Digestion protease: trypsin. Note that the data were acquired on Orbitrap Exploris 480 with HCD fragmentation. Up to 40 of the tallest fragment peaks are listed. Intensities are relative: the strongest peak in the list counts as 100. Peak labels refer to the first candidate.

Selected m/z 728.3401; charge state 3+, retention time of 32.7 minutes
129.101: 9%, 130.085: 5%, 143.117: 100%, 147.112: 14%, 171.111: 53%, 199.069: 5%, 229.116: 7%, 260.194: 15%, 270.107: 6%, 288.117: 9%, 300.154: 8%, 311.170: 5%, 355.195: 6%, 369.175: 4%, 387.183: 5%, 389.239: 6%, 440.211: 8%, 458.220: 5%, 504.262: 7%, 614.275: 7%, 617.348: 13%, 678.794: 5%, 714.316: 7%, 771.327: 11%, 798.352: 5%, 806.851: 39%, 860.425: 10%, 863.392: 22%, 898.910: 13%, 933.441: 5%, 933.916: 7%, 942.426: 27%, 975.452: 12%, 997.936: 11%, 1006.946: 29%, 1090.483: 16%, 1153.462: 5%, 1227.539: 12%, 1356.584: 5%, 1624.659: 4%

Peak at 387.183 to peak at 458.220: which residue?
Gap of 71.037 observed, consistent with residue mass 71.037 for alanine (A).

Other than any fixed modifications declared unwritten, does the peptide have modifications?
Yes, the peptide has deamidation on N12.

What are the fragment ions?
147.11 -> y1 | 260.19 -> y2 | 389.24 -> y3 | 504.26 -> y4 | 617.35 -> y5 | 860.43 -> y8 | 975.45 -> y9 | 1090.48 -> y10 | 1227.54 -> y11 | 614.28 -> y11++ | 1356.58 -> y12 | 678.79 -> y12++ | 714.32 -> y13++ | 771.33 -> y14++ | 806.85 -> y15++ | 863.39 -> y16++ | 898.91 -> y17++ | 942.43 -> y18++ | 1006.95 -> y19++ | 171.11 -> b2 | 300.15 -> b3 | 387.18 -> b4 | 458.22 -> b5 | 129.10 -> y1-H2O | 130.09 -> y1-NH3 | 933.92 -> y18-NH3++ | 997.94 -> y19-H2O++ | 369.18 -> b4-H2O | 440.21 -> b5-H2O | 143.12 -> a2 | 229.12 -> internal VE | 270.11 -> internal ESA-H2O | 288.12 -> internal ESA

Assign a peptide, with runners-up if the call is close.
AVESAIANAEHN(+0.98)DGADIDELK
Confidence: 0.99
Alternatives: none found

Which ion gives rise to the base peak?
m/z 143.117 is assigned as a2, that is, the first 2 residues (AV), charge 1+, minus CO.

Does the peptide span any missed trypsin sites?
There are none.

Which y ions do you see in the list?
y1, y2, y3, y4, y5, y8, y9, y10, y11, y12, y13, y14, y15, y16, y17, y18 and y19.

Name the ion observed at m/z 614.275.
Identity of m/z 614.275: y11++ - the last 11 residues (HNDGADIDELK), charge 2+.